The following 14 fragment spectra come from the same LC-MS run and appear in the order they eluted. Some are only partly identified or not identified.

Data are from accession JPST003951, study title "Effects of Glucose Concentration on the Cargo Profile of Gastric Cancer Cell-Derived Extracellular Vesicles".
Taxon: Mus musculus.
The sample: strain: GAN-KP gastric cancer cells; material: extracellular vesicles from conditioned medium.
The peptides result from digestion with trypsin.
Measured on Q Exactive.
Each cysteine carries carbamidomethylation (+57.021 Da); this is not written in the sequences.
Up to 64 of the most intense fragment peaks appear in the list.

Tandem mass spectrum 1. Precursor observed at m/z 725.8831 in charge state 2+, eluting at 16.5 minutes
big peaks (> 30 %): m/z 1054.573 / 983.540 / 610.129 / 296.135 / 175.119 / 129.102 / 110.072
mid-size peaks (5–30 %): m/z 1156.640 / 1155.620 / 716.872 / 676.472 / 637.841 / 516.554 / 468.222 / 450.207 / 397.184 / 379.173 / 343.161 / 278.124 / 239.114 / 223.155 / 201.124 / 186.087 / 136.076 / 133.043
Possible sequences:
1. ASHTAPQVLFSHR [90%]
Modifications: none
Calculated monoisotopic mass: 1449.7477 Da
Protein match: Actin-related protein 2/3 complex subunit 2 (Arpc2, Q9CVB6)
Organism: Mus musculus
Ions assigned: Imm-H at 110.07; y_1+ at 175.12; internal-HT at 239.11; b_3-H2O+ at 278.12; b_3+ at 296.14; b_4-H2O+ at 379.17; b_4+ at 397.18; b_5-H2O+ at 450.21; b_5+ at 468.22; y_11-H2O++ at 637.84; parent-H2O++ at 716.87; y_8+ at 983.54; y_9+ at 1054.57; y_10+ at 1155.62

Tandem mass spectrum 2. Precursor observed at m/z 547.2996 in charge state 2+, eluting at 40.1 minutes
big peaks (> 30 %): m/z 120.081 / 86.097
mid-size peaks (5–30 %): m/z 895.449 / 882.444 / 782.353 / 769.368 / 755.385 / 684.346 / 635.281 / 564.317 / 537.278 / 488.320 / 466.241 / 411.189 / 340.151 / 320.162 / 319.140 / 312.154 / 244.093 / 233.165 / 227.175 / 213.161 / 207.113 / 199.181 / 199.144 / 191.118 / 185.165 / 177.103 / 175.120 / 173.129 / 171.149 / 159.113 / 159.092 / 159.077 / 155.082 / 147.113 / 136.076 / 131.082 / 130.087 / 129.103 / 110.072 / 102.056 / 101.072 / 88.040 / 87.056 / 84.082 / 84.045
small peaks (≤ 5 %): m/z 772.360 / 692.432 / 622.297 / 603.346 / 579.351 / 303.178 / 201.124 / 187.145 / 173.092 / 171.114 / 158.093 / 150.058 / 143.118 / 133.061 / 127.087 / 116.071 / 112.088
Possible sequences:
1. SADQLATFLK [90%]
Modifications: none
Calculated monoisotopic mass: 1092.5815 Da
Protein match: FRY like transcription coactivator (Fryl, F8VQ05)
Organism: Mus musculus
Ions assigned: Imm-Q-NH3 at 84.05; Imm-K-NH3 at 84.08; Imm-L/I at 86.10; Imm-D at 88.04; Imm-Q at 101.07; Imm-F at 120.08; y_1-H2O+ at 129.10; y_1-NH3+ at 130.09; a_2+ at 131.08; y_1+ at 147.11; b_2+ at 159.08; internal-ATF at 320.16; y_5+ at 579.35; y_6+ at 692.43

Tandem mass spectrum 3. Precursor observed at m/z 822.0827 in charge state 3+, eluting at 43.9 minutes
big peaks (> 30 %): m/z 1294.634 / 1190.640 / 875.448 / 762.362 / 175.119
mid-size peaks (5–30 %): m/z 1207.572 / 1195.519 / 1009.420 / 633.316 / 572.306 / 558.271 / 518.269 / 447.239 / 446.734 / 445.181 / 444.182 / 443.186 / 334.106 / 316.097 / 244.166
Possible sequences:
1. RVFDKYM[Oxidation]TISGFQIEETIDR [90%]
Modifications: oxidation on M7
Calculated monoisotopic mass: 2463.2104 Da
Protein match: Annexin A5 (Anxa5, P48036)
Organism: Mus musculus
Ions assigned: y_1+ at 175.12; b_4+ at 518.27; y_5+ at 633.32; y_6+ at 762.36; y_7+ at 875.45; y_10+ at 1207.57; y_11+ at 1294.63

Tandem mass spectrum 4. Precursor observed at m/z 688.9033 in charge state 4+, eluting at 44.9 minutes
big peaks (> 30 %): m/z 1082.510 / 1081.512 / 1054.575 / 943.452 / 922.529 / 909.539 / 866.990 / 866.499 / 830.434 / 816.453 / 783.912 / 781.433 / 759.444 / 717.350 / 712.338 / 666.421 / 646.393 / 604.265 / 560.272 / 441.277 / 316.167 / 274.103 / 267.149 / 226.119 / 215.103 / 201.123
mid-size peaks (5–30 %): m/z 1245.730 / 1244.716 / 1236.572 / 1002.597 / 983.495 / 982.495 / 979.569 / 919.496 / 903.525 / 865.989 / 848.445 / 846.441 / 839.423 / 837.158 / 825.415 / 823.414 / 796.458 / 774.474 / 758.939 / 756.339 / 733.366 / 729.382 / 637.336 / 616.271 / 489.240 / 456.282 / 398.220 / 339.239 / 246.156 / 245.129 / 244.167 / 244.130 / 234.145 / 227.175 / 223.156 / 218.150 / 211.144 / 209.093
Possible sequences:
1. DKPLKDVIIVDSGKIEVEKPFAIAK [99%]
Modifications: none
Calculated monoisotopic mass: 2751.5786 Da
Protein match: Peptidyl-prolyl cis-trans isomerase B (Ppib, P24369)
Organism: Mus musculus
Ions assigned: y_2-NH3+ at 201.12; y_2+ at 218.15; b_2-H2O+ at 226.12; b_2+ at 244.13; internal-PFA at 316.17; internal-KPL at 339.24; internal-LKDV at 456.28; y_6+ at 646.39; internal-PLKDVI at 666.42; y_14++ at 758.94; b_7+ at 796.46; y_15++ at 816.45; y_23+++ at 837.16; y_16++ at 865.99; b_16-H2O++ at 866.99; y_8+ at 903.53; b_8+ at 909.54; y_17++ at 922.53; y_9+ at 1002.60; y_11+ at 1244.72; y_11+ iso1 at 1245.73

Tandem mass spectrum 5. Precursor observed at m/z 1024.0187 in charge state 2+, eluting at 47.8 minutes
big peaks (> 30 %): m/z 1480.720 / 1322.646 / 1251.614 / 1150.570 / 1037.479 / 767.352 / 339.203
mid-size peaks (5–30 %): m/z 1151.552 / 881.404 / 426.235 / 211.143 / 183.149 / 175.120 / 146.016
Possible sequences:
1. DIPLQSAATLGVNPCTAYR [90%]
Modifications: only the fixed ones
Calculated monoisotopic mass: 2046.0204 Da
Protein match: Enoyl-[acyl-carrier-protein] reductase, mitochondrial (Mecr, Q9DCS3)
Organism: Mus musculus
Ions assigned: y_1+ at 175.12; internal-IP-CO at 183.15; internal-IP at 211.14; internal-PLQ at 339.20; internal-PLQS at 426.24; y_6+ at 767.35; y_7+ at 881.40; y_9+ at 1037.48; y_10+ at 1150.57; y_11+ at 1251.61; y_12+ at 1322.65; y_14+ at 1480.72

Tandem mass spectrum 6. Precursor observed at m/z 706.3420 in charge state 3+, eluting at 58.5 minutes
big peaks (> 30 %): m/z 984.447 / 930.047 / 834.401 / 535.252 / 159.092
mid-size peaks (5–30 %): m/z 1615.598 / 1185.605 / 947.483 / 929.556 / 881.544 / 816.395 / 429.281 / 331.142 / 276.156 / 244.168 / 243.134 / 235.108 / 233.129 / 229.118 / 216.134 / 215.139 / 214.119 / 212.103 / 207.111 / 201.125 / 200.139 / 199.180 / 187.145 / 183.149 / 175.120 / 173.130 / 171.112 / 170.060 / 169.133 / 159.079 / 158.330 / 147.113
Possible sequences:
1. SKENTFYNWLEGLCVEK [90%]
Modifications: only the fixed ones
Calculated monoisotopic mass: 2115.9935 Da
Protein match: ERO1-like protein alpha (Ero1a, Q8R180)
Organism: Mus musculus
Ions assigned: y_1+ at 147.11; Imm-W at 159.09; internal-GL at 171.11; internal-VE-CO at 201.13; internal-LE-CO at 215.14; b_2+ at 216.13; internal-VE at 229.12; internal-LE at 243.13; y_2+ at 276.16; internal-GLC at 331.14; y_4+ at 535.25; y_7-H2O+ at 816.40; y_7+ at 834.40; y_8+ at 947.48; b_8+ at 984.45

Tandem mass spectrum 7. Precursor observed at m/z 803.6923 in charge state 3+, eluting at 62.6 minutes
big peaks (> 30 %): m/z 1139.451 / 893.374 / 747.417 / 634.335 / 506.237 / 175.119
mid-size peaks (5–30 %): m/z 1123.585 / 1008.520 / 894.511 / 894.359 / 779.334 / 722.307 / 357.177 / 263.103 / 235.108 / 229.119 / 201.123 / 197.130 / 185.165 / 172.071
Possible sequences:
1. RYADESGNMDFDNFISCLVR [90%]
Modifications: only the fixed ones
Calculated monoisotopic mass: 2408.0525 Da
Protein match: Calpain small subunit 1 (Capns1, O88456)
Organism: Mus musculus
Ions assigned: internal-GN at 172.07; y_1+ at 175.12; internal-IS at 201.12; internal-YA at 235.11; internal-DF at 263.10; b_4+ at 506.24; y_5+ at 634.34; b_6+ at 722.31; y_6+ at 747.42; b_7+ at 779.33; b_8+ at 893.37; y_8+ at 1008.52; b_10+ at 1139.45

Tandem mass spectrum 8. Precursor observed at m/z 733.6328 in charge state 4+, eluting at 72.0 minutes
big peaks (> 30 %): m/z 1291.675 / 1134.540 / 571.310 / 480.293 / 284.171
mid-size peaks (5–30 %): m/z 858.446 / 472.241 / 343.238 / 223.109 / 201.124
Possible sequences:
1. DLKDVPEGYSLYLAHEFFDVLPVHK [60%]
Ions assigned: a_2+ at 201.12; y_2+ at 284.17; b_4+ at 472.24; y_4+ at 480.29; b_5+ at 571.31

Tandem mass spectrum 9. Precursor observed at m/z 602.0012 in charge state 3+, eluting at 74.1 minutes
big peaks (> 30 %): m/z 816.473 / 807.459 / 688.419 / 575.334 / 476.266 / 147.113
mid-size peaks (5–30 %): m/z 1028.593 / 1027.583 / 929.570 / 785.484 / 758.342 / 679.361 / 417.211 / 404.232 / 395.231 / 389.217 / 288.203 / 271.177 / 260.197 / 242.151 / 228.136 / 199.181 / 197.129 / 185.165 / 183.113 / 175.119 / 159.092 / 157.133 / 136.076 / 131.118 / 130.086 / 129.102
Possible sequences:
1. LNDGQFTVIQLVGMLR [99%]
Modifications: none
Calculated monoisotopic mass: 1802.9713 Da
Ions assigned: y_1+ at 175.12; b_2+ at 228.14; internal-IQ at 242.15; y_2-NH3+ at 271.18; y_2+ at 288.20; y_4+ at 476.27; y_5+ at 575.33; y_6+ at 688.42; b_7-H2O+ at 758.34; y_7+ at 816.47; y_8+ at 929.57

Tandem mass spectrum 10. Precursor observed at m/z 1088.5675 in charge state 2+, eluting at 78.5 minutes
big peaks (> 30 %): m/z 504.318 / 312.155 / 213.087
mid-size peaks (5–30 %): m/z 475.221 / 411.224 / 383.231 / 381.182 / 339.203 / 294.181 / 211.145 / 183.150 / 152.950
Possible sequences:
1. VPDVYIDSMGYAFTLPLFK [60%]
Ions assigned: internal-LP-CO at 183.15; internal-LP at 211.15; internal-PD at 213.09; y_2+ at 294.18; b_3+ at 312.16; a_4+ at 383.23; b_4+ at 411.22; internal-PDVY at 475.22; y_4+ at 504.32

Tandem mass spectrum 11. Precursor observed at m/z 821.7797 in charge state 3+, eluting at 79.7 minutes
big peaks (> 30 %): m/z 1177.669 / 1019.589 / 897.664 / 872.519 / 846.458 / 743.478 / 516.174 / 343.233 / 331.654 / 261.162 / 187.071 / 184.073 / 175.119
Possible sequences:
1. LFVQLAGEDAEISAFELQTILR [90%]
Modifications: none
Calculated monoisotopic mass: 2462.3057 Da
Ions assigned: y_1+ at 175.12; internal-GE at 187.07; b_2+ at 261.16; y_6+ at 743.48; y_7+ at 872.52; y_8+ at 1019.59; y_10+ at 1177.67

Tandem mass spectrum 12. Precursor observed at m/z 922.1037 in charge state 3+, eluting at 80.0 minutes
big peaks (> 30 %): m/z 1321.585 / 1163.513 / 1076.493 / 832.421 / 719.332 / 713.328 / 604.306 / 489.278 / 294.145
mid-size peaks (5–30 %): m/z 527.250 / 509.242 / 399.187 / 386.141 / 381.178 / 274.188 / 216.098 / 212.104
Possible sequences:
1. [Gln->pyro-Glu]-QTVSQWLQTLSGMSASDELDDSQVR [90%]
Modifications: cyclisation to pyroglutamate on the N-terminus
Calculated monoisotopic mass: 2763.2658 Da
Protein match: Vacuolar protein sorting-associated protein 28 homolog (Vps28, Q9D1C8)
Organism: Mus musculus
Ions assigned: internal-SQ at 216.10; y_2+ at 274.19; b_3-H2O+ at 294.15; b_4-H2O+ at 381.18; b_4+ at 399.19; y_4+ at 489.28; b_5-H2O+ at 509.24; b_5+ at 527.25; y_5+ at 604.31; b_6+ at 713.33; y_6+ at 719.33; y_7+ at 832.42; y_9+ at 1076.49; y_10+ at 1163.51; y_12+ at 1321.59

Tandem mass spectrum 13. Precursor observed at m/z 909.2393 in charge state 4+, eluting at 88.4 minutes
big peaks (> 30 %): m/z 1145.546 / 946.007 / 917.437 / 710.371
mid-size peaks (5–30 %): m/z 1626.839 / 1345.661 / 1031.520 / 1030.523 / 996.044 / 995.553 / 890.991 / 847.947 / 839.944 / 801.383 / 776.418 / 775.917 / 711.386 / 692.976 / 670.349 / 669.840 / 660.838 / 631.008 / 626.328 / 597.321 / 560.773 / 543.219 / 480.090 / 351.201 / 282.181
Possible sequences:
1. GDVREPFHSILSVLSGLTVPIASIDIPSGWDVEK [90%]
Modifications: none
Calculated monoisotopic mass: 3632.9090 Da
Protein match: NAD(P)H-hydrate epimerase (Naxe, Q8K4Z3)
Organism: Mus musculus
Ions assigned: internal-PIA at 282.18; internal-PSGWD at 543.22; internal-PIASID at 597.32; b_11++ at 626.33; b_12-H2O++ at 660.84; b_12++ at 669.84; b_13-H2O++ at 710.37; b_14++ at 775.92; b_14++ iso1 at 776.42; b_7+ at 801.38; b_16++ at 847.95; y_8+ at 917.44; b_18-H2O++ at 946.01; y_9+ at 1030.52; y_9+ iso1 at 1031.52; y_10+ at 1145.55; y_12+ at 1345.66; y_15+ at 1626.84

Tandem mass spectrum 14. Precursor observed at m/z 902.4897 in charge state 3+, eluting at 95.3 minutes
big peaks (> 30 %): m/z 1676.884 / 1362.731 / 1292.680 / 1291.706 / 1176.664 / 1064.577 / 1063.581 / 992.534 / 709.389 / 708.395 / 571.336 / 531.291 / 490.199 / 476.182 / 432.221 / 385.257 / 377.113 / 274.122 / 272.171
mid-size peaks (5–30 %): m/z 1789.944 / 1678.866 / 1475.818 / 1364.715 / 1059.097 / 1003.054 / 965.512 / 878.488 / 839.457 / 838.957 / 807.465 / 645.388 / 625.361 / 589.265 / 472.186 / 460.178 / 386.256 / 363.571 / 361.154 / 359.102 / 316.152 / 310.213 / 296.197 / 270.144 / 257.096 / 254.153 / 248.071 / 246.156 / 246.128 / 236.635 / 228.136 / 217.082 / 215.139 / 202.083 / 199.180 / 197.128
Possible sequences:
1. ICSEVLTLLSNLADLANAVHWLPR [99%]
Modifications: only the fixed ones
Calculated monoisotopic mass: 2704.4371 Da
Protein match: Peroxisomal membrane protein 11C (Pex11g, Q6P6M5)
Organism: Mus musculus
Ions assigned: internal-LT-H2O at 197.13; internal-SN at 202.08; internal-LT at 215.14; internal-SE at 217.08; internal-NL at 228.14; a_2+ at 246.13; internal-CS at 248.07; y_2+ at 272.17; b_2+ at 274.12; internal-SEV at 316.15; internal-CSE-H2O at 359.10; b_3+ at 361.15; internal-CSE at 377.11; y_3+ at 385.26; b_4-H2O+ at 472.19; internal-CSEV at 476.18; b_4+ at 490.20; y_4+ at 571.34; b_5+ at 589.27; y_5+ at 708.40; y_6+ at 807.47; y_15++ at 838.96; y_15++ iso1 at 839.46; y_7+ at 878.49; y_8+ at 992.53; y_19++ at 1059.10; y_9+ at 1063.58; y_9+ iso1 at 1064.58; y_10+ at 1176.66; y_11+ at 1291.71; y_12+ at 1362.73; y_13+ at 1475.82; y_15+ at 1676.88